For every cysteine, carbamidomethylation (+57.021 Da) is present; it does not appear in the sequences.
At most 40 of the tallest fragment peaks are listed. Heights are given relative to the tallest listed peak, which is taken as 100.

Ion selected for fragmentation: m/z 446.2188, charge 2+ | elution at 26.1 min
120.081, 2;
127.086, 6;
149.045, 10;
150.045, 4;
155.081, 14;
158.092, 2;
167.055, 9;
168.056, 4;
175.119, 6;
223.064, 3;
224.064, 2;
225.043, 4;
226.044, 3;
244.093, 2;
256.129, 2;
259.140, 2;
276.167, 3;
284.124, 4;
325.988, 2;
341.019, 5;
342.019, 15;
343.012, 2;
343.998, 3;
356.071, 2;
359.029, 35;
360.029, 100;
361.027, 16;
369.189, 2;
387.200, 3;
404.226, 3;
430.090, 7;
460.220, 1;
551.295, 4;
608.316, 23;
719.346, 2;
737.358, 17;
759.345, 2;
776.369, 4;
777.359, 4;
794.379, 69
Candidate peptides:
1. PGEGFQTR	very strong
Mods: none | Molecular formula: C38H58N12O13 | Theoretical neutral mass: 890.4246 Da | Matched intensity: 43% | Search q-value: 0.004 | Peptide ends: one end was not made by the enzyme | Order not shown by the fragments: none
Fragment assignments:
175.12 → y1+
276.17 → y2+
404.23 → y3+
551.30 → y4+
608.32 → y5+
737.36 → y6+
794.38 → y7+
155.08 → b2+
284.12 → b3+
158.09 → y1-NH3+
259.14 → y2-NH3+
387.20 → y3-NH3+
719.35 → y6-H2O+
776.37 → y7-H2O+
777.36 → y7-NH3+
127.09 → a2+
256.13 → a3+
244.09 → internal GEG
120.08 → immonium F

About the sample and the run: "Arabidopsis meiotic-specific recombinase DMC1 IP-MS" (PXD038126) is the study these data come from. The sample analysed here came from Arabidopsis thaliana. Experimental condition: treatment: anti-FLAG immunoprecipitation. Digestion of the proteins employed trypsin. MS/MS on Orbitrap Fusion Lumos, fragmentation by HCD.